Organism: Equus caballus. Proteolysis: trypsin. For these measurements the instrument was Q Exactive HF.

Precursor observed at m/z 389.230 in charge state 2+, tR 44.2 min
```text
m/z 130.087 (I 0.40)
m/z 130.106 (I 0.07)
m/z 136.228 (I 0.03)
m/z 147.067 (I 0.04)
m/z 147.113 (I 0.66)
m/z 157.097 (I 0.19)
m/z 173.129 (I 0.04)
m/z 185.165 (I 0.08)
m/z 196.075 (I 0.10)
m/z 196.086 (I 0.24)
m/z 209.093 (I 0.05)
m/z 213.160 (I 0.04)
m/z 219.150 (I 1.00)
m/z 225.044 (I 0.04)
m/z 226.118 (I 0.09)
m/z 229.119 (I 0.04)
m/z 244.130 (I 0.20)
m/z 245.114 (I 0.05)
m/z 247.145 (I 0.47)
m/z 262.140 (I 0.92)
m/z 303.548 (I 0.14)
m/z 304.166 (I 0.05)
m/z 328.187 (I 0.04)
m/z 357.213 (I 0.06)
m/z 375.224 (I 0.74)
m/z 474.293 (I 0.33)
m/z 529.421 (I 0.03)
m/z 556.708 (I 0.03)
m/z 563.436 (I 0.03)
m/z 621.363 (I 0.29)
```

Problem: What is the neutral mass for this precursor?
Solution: Subtract 1.00728 from the m/z and multiply the result by 2: 776.445 Da.

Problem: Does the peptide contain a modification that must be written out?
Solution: Yes. To report: deamidation on N6.

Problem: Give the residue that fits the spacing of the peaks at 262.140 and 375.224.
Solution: Subtraction gives 113.084, which matches the residue mass of leucine or isoleucine (L/I) (113.084).

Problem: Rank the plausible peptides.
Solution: GVFVLN(+0.98)K
Conf.: near certain
Other possibilities: none

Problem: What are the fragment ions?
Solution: 130.087 y1-NH3+; 147.113 y1+; 157.097 b2+; 185.165 int VL-CO; 213.160 int VL; 219.150 int VF-CO; 229.119 int LN(+0.98); 244.130 y2-H2O+; 245.114 y2-NH3+; 247.145 int VF; 262.140 y2+; 304.166 b3+; 328.187 int VLN(+0.98); 357.213 y3-H2O+; 375.224 y3+; 474.293 y4+; 621.363 y5+

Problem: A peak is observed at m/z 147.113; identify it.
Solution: At m/z 147.113 the ion is y1+, which denotes the last residue (K), charge 1+.

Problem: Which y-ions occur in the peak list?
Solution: y1, y2, y3, y4 and y5.

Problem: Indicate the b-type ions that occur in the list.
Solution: b2 and b3.